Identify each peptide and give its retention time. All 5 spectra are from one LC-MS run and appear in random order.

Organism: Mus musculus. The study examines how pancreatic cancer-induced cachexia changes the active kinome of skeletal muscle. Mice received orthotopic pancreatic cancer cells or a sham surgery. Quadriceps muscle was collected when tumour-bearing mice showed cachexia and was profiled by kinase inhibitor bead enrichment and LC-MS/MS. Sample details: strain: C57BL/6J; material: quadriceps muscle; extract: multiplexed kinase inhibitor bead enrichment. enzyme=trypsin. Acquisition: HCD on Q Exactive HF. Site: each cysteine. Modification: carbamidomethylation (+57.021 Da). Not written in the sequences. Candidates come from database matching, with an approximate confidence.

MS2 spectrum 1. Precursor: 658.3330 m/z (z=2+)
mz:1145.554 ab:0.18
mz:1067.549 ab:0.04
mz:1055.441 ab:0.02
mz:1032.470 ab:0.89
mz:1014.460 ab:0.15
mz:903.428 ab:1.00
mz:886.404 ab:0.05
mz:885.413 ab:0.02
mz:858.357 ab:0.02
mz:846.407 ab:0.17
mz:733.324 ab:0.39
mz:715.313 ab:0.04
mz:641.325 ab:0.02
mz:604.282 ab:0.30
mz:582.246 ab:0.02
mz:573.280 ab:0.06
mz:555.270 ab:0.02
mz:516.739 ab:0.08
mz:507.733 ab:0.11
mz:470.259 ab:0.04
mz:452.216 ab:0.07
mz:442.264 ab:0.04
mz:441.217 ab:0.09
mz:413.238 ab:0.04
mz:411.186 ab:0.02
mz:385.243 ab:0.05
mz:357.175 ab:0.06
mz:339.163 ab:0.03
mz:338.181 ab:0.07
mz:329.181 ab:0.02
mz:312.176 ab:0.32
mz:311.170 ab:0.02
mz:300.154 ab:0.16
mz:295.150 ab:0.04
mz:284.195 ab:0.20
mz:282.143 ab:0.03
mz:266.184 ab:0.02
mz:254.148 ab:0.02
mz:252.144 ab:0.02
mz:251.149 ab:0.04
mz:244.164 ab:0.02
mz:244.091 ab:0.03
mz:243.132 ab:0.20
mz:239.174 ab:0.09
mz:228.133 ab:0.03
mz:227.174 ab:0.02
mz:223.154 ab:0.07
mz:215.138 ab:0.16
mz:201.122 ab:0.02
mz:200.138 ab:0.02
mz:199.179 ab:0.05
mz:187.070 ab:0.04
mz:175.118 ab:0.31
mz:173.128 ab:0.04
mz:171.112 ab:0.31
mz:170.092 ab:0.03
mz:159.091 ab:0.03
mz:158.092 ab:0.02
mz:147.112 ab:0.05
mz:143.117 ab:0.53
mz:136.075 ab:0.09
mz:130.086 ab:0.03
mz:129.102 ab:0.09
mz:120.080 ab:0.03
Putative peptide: GLIEGLEYEHR, firm
Fragment matches: 136.075 [Imm-Y] | 143.117 [a2] | 158.092 [y1-NH3] | 171.112 [b2] | 175.118 [y1] | 187.070 [internal EG] | 199.179 [internal LI-CO] | 215.138 [internal IE-CO] | 227.174 [internal LI] | 243.132 [internal IE] | 266.184 [b3-H2O] | 282.143 [internal IEG-H2O] | 284.195 [b3] | 295.150 [y2-NH3] | 300.154 [internal IEG] | 312.176 [y2] | 385.243 [a4] | 413.238 [b4] | 441.217 [y3] | 442.264 [a5] | 452.216 [y7(2+)] | 470.259 [b5] | 507.733 [y8-H2O(2+)] | 516.739 [y8(2+)] | 573.280 [y9(2+)] | 604.282 [y4] | 715.313 [y5-H2O] | 733.324 [y5] | 846.407 [y6] | 885.413 [y7-H2O] | 886.404 [y7-NH3] | 903.428 [y7] | 1014.460 [y8-H2O] | 1032.470 [y8] | 1145.554 [y9]
Recorded at 58.2 min

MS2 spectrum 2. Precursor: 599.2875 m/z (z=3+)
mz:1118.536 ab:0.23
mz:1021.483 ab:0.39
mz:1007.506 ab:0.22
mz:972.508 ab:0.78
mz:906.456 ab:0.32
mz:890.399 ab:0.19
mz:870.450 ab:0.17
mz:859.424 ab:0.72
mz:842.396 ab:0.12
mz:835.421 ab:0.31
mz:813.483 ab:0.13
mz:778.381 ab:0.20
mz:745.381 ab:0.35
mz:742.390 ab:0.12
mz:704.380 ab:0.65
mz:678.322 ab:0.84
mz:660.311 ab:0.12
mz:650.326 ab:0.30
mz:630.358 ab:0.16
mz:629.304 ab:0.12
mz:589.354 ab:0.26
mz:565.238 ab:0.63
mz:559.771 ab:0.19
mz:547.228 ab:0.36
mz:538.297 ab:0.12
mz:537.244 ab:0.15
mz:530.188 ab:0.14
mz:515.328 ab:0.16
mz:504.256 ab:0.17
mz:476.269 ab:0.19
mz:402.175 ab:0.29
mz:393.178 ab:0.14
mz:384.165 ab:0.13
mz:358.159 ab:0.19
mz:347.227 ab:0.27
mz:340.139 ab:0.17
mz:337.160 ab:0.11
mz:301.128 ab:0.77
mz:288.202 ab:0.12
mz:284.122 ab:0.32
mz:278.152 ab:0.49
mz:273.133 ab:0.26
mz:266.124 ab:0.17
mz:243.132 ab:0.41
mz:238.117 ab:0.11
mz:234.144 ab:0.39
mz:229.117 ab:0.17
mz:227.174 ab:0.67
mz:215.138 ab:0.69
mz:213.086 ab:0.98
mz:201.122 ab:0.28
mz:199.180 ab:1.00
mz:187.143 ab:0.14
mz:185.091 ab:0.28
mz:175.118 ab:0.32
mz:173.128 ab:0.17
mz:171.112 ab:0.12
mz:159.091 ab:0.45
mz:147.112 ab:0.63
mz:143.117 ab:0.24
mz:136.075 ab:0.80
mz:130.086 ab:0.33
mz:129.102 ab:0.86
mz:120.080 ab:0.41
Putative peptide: HYTYLPDAMDLELSK, firm
Fragment matches: 129.102 [y1-H2O] | 130.086 [y1-NH3] | 136.075 [Imm-Y] | 147.112 [y1] | 234.144 [y2] | 273.133 [a2] | 284.122 [internal PDA] | 301.128 [b2] | 347.227 [y3] | 358.159 [internal DLE] | 384.165 [b3-H2O] | 402.175 [b3] | 476.269 [y4] | 530.188 [internal PDAMD] | 537.244 [a4] | 547.228 [b4-H2O] | 559.771 [y10(2+)] | 565.238 [b4] | 589.354 [y5] | 650.326 [a5] | 660.311 [b5-H2O] | 678.322 [b5] | 704.380 [y6] | 835.421 [y7] | 890.399 [b7] | 906.456 [y8] | 1021.483 [y9] | 1118.536 [y10]
Recorded at 84.7 min

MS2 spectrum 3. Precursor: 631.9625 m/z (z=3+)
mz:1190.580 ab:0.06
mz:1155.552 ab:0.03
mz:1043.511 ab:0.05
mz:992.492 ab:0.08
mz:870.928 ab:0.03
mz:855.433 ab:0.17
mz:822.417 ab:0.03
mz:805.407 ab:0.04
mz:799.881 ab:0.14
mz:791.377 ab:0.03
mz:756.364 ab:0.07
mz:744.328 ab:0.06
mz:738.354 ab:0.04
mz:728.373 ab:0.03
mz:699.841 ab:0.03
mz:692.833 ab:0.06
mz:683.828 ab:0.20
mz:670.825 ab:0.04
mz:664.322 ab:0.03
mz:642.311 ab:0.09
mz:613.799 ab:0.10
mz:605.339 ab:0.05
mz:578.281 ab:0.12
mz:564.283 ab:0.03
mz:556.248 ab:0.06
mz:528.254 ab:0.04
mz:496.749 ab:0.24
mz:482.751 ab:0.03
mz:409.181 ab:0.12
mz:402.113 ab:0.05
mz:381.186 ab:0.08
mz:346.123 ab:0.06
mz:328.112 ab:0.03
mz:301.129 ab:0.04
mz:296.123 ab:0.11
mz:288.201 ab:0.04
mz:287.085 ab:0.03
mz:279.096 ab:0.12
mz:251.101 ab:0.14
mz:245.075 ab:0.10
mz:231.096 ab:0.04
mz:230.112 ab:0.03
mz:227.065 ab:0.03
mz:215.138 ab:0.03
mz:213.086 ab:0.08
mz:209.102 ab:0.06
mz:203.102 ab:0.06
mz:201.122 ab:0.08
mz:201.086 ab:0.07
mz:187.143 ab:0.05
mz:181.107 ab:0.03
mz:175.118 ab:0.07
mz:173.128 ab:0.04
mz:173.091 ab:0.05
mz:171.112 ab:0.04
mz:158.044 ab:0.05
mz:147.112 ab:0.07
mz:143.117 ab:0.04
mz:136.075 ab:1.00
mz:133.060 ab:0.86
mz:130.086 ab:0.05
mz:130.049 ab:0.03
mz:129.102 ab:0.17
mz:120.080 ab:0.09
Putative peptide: AEAHFSLVHYAGTVDYN, firm
Fragment matches: 120.080 [Imm-F] | 133.060 [y1] | 136.075 [Imm-Y] | 173.091 [a2] | 173.128 [internal SL-CO] | 181.107 [internal AH-CO] | 201.086 [b2] | 201.122 [internal SL] | 209.102 [internal AH] | 230.112 [internal AGT] | 279.096 [y2-NH3] | 296.123 [y2] | 301.129 [internal HY] | 381.186 [a4] | 409.181 [b4] | 496.749 [b9(2+)] | 528.254 [a5] | 556.248 [b5] | 578.281 [b10(2+)] | 613.799 [b11(2+)] | 642.311 [b12(2+)] | 683.828 [b13-H2O(2+)] | 692.833 [b13(2+)] | 728.373 [a7] | 738.354 [b7-H2O] | 756.364 [b7] | 799.881 [b15(2+)] | 855.433 [b8] | 992.492 [b9] | 1155.552 [b10]
Recorded at 70.3 min

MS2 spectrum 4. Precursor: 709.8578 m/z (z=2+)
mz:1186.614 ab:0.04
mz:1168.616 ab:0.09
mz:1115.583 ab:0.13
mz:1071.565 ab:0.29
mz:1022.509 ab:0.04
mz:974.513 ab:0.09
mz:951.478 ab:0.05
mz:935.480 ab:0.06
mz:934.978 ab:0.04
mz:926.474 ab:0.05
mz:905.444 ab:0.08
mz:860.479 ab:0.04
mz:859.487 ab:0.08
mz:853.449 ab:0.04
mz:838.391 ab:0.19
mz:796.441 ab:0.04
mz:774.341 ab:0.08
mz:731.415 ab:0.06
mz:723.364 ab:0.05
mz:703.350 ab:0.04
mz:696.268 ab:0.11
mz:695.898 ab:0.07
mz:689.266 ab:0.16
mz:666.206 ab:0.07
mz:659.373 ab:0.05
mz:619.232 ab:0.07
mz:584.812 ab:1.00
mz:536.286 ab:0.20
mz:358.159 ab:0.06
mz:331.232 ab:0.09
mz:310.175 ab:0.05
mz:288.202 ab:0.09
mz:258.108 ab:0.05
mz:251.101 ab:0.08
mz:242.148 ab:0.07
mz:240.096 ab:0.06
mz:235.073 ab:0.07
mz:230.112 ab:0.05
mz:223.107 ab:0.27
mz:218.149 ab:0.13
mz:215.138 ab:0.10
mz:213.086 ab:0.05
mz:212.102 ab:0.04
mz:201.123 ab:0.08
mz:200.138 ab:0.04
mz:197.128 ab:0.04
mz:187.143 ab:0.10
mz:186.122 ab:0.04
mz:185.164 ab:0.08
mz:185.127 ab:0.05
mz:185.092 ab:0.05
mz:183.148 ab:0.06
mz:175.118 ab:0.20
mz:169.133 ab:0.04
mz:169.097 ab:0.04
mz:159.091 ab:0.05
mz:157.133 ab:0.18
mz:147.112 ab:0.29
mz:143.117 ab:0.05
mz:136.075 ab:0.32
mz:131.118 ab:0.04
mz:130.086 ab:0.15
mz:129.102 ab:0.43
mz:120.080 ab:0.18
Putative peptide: SYPPDSINVDLAK, firm
Fragment matches: 129.102 [y1-H2O] | 130.086 [y1-NH3] | 136.075 [Imm-Y] | 147.112 [y1] | 157.133 [internal LA-CO] | 185.092 [internal PD-CO] | 185.127 [internal LA] | 200.138 [y2-H2O] | 201.123 [y2-NH3] | 213.086 [internal PD] | 218.149 [y2] | 223.107 [a2] | 251.101 [b2] | 331.232 [y3] | 536.286 [y10(2+)] | 584.812 [y11(2+)] | 659.373 [y6] | 859.487 [y8] | 974.513 [y9] | 1071.565 [y10] | 1168.616 [y11]
Recorded at 67.5 min

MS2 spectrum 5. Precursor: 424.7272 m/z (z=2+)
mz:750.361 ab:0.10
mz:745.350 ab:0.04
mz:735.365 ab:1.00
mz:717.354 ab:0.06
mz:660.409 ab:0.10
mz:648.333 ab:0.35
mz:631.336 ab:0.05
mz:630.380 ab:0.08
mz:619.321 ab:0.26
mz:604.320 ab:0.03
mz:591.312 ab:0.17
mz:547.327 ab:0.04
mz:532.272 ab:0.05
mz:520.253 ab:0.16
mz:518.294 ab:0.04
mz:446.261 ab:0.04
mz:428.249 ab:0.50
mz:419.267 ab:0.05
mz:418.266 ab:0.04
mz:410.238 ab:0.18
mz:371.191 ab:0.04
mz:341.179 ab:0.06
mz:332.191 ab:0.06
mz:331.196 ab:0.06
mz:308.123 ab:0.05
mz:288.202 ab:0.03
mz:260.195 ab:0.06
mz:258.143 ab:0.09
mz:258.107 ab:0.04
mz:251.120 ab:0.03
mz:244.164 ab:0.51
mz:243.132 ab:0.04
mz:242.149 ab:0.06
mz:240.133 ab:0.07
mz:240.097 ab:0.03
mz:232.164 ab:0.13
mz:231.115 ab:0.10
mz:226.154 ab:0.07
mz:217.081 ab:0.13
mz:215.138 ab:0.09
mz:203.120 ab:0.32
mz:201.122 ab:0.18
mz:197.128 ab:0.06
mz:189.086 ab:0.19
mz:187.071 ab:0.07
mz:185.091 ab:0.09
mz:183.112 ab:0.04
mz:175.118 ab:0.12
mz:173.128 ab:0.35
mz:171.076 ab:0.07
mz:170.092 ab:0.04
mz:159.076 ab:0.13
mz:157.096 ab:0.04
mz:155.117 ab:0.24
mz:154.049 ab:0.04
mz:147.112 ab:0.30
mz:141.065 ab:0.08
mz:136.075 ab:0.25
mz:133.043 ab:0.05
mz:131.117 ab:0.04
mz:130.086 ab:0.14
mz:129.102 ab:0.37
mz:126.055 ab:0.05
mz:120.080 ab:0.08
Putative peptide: ISGYPSPK, firm
Fragment matches: 129.102 [y1-H2O] | 130.086 [y1-NH3] | 136.075 [Imm-Y] | 147.112 [y1] | 157.096 [internal PS-CO] | 173.128 [a2] | 183.112 [b2-H2O] | 185.091 [internal PS] | 201.122 [b2] | 226.154 [y2-H2O] | 240.133 [b3-H2O] | 244.164 [y2] | 258.143 [b3] | 308.123 [internal SGY] | 331.196 [y3] | 410.238 [y4-H2O] | 428.249 [y4] | 591.312 [y5] | 648.333 [y6] | 717.354 [y7-H2O] | 735.365 [y7]
Recorded at 24.1 min